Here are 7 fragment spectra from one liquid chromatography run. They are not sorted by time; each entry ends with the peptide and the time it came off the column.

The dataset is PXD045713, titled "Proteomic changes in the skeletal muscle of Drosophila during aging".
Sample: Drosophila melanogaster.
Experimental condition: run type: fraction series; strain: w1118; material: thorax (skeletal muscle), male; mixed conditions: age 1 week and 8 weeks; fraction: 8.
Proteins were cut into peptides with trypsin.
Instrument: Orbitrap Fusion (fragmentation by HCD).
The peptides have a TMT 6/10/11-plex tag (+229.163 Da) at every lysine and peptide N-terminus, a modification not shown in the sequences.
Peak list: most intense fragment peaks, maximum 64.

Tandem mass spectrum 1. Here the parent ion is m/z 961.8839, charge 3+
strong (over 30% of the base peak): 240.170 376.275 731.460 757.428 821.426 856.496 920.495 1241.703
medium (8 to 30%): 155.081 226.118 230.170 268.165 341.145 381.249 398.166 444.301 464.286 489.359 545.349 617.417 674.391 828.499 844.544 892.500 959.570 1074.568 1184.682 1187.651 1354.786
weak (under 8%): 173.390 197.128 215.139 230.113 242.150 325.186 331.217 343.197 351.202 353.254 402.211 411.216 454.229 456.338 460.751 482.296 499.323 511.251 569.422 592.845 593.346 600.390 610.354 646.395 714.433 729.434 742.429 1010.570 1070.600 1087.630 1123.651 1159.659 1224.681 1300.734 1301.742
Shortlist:
  TITEM[Oxidation]VPGILTQLGPQDINQLK (almost certain)
Peak labels: 920.50 b6, 821.43 b5, 731.46 y4, 376.28 y1, 1241.70 y9, 757.43 b5-CH4SO, 856.50 b6-CH4SO, 489.36 y2, 230.17 cleaved tag, 674.39 b4, 1184.68 y8, 268.17 PGI internal, 155.08 PG internal, 844.54 y5, 1074.57 b8, 959.57 y6, 617.42 y3, 341.15 PQD internal, 1187.65 b9, 892.50 a6, 444.30 b2, 398.17 GPQD internal, 545.35 b3, 226.12 PQ internal, 381.25 PGIL internal, 1354.79 y10, 1010.57 b8-CH4SO, 610.35 PGILTQ internal, 714.43 y4-NH3, 325.19 LTQ-H2O internal, 230.11 TQ internal, 1159.66 a9, 343.20 LTQ internal, 600.39 y3-NH3, 1123.65 b9-CH4SO, 331.22 b1, 454.23 PQDI internal, 1070.60 y7-NH3, 646.40 a4, 1301.74 b10 13C, 215.14 IT internal, 1224.68 y9-NH3, 197.13 VP internal, 1300.73 b10, 1087.63 y7, 592.85 y8++, 482.30 PGILT internal, 242.15 QL internal
RT (min): 138.6

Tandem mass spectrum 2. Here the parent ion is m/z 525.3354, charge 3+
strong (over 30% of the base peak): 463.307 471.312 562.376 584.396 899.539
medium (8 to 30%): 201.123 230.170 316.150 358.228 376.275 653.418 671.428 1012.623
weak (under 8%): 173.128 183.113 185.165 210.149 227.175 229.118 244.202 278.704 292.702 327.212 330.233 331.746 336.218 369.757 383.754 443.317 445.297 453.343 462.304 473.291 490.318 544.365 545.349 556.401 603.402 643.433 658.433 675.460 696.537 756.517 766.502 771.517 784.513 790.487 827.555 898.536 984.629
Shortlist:
  QLISLDLVSK (almost certain)
Peak labels: 463.31 y2, 899.54 b6, 562.38 y3, 584.40 b3, 471.31 b2, 671.43 b4, 376.28 y1, 358.23 b1, 653.42 b4-H2O, 230.17 cleaved tag, 201.12 IS internal, 316.15 SLD internal, 1012.62 b7, 173.13 IS-CO internal, 675.46 y4, 229.12 LD internal, 790.49 y5, 784.51 b5, 658.43 y4-NH3, 443.32 a2, 556.40 a3, 330.23 a1, 766.50 b5-H2O, 545.35 y3-NH3, 445.30 y2-H2O, 544.37 y3-H2O, 984.63 a7, 227.18 LI internal, 643.43 a4, 756.52 a5, 183.11 IS-H2O internal
RT (min): 106.2

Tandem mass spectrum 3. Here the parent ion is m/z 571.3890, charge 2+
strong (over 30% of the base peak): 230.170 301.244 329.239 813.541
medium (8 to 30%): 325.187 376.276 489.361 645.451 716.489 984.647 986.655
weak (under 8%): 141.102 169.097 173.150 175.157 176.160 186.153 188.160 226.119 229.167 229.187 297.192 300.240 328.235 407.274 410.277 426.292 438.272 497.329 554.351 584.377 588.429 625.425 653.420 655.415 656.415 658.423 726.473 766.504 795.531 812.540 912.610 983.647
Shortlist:
  VPAGVLK (almost certain)
Peak labels: 813.54 y6, 230.17 cleaved tag, 329.24 b1, 301.24 a1, 376.28 y1, 489.36 y2, 645.45 y4, 716.49 y5, 325.19 PAGV internal, 226.12 PAG internal, 588.43 y3, 653.42 b5, 554.35 b4, 407.27 y6++, 438.27 PAGVL internal, 169.10 PA internal, 766.50 b6, 625.43 a5, 141.10 PA-CO internal, 497.33 b3, 426.29 b2
RT (min): 61.9

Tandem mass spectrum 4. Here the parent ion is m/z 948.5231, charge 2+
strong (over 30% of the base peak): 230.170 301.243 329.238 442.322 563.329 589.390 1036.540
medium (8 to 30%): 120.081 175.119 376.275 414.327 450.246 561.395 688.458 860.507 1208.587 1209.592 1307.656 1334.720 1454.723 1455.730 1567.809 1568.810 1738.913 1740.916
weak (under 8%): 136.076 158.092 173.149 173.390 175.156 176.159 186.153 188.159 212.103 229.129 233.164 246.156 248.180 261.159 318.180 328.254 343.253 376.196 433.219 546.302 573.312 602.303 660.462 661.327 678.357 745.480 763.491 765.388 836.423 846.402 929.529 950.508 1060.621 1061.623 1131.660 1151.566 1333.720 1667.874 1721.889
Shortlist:
  VLFVGDSLASDIGFAR (almost certain)
Peak labels: 230.17 cleaved tag, 563.33 y5, 329.24 b1, 442.32 b2, 301.24 a1, 589.39 b3, 1036.54 y10, 175.12 y1, 1209.59 y12 13C, 688.46 b4, 1208.59 y12, 1455.73 y14 13C, 1568.81 y15 13C, 860.51 b6, 1307.66 y13, 1567.81 y15, 1454.72 y14, 561.40 a3, 120.08 immonium F, 1334.72 b11 13C, 414.33 a2, 450.25 y4, 1333.72 b11, 229.13 y2-NH3, 836.42 y8, 929.53 b7-H2O, 678.36 y6, 158.09 y1-NH3, 1151.57 y11, 246.16 y2, 1131.66 b9, 661.33 y6-NH3, 660.46 a4, 765.39 y7, 376.20 y3-NH3, 261.16 LF internal, 1060.62 b8, 433.22 y4-NH3, 546.30 y5-NH3, 745.48 b5, 318.18 IGF internal, 233.16 LF-CO internal
RT (min): 128.9

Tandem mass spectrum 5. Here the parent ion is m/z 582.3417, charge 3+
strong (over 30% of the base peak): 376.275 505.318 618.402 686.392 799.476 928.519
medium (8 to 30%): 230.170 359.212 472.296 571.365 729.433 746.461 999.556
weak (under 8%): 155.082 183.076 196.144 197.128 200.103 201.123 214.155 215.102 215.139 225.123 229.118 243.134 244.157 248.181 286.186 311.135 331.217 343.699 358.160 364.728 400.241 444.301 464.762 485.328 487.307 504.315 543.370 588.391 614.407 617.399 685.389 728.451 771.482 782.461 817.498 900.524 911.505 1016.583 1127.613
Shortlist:
  EIVDLEAQLEK (almost certain)
Peak labels: 686.39 b4, 505.32 y2, 799.48 b5, 618.40 y3, 376.28 y1, 928.52 b6, 472.30 b2, 571.37 b3, 230.17 cleaved tag, 729.43 y4-NH3, 999.56 b7, 359.21 b1, 746.46 y4, 487.31 y2-H2O, 200.10 AQ internal, 817.50 y5, 364.73 y4-H2O++, 243.13 LE internal, 900.52 a6, 444.30 a2, 1127.61 b8, 201.12 DL-CO internal, 771.48 a5, 685.39 y10-NH3++, 728.45 y4-H2O, 229.12 DL internal, 215.14 LE-CO internal, 543.37 a3, 244.16 y2-H2O++, 331.22 a1, 358.16 DLE internal, 215.10 VD internal, 225.12 LE-H2O internal
RT (min): 93.7

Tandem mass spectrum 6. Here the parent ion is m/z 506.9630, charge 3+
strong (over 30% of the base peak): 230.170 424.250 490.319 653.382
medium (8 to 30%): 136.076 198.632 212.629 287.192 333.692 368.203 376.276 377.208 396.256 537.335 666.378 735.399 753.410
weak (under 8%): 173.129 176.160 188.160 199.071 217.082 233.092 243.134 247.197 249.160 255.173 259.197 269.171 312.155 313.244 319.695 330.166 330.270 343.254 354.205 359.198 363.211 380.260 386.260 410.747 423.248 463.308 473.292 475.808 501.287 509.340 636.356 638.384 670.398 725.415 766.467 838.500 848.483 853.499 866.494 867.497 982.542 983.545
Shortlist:
  GHIESLYNK (almost certain)
Peak labels: 424.25 b2, 490.32 y2, 653.38 y3, 230.17 cleaved tag, 368.20 b5-H2O++, 376.28 y1, 396.26 a2, 136.08 immonium Y, 333.69 b4++, 377.21 b5++, 537.34 b3, 666.38 b4, 287.19 b1, 212.63 b2++, 753.41 b5, 735.40 b5-H2O, 473.29 y2-NH3, 269.17 b3++, 853.50 y5, 509.34 a3, 766.47 y4, 725.42 a5, 199.07 ES-H2O internal, 312.16 IES-H2O internal, 501.29 prec-NH3+++, 636.36 y3-NH3, 638.38 a4, 838.50 a6, 259.20 a1, 330.17 IES internal, 867.50 b6 13C, 243.13 IE internal, 866.49 b6, 217.08 ES internal, 983.55 y6 13C, 982.54 y6, 848.48 b6-H2O
RT (min): 38.4

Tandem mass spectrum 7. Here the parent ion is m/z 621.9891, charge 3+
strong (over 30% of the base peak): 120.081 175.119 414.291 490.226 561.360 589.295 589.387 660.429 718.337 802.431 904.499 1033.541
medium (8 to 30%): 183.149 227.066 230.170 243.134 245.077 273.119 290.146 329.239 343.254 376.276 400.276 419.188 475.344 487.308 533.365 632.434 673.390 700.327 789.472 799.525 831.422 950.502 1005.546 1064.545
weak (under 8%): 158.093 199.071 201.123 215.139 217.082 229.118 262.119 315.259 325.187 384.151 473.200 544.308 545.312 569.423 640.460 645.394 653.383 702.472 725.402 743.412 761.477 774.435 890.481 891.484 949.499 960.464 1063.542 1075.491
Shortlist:
  LAFVEDELEVAEDR (almost certain)
Peak labels: 561.36 b3, 904.50 b6, 660.43 b4, 589.30 y5, 718.34 y6, 1033.54 b7, 490.23 y4, 414.29 b2, 175.12 y1, 120.08 immonium F, 789.47 b5, 290.15 y2, 230.17 cleaved tag, 245.08 ED internal, 831.42 y7, 343.25 b1, 419.19 y3, 700.33 y6-H2O, 227.07 ED-H2O internal, 533.37 a3, 1005.55 a7, 273.12 y2-NH3, 243.13 EL internal, 632.43 a4, 1075.49 y9, 215.14 EL-CO internal, 315.26 a1, 158.09 y1-NH3, 217.08 ED-CO internal, 473.20 y4-NH3, 960.46 y8, 201.12 VE-CO internal, 229.12 VE internal, 761.48 a5
RT (min): 113.8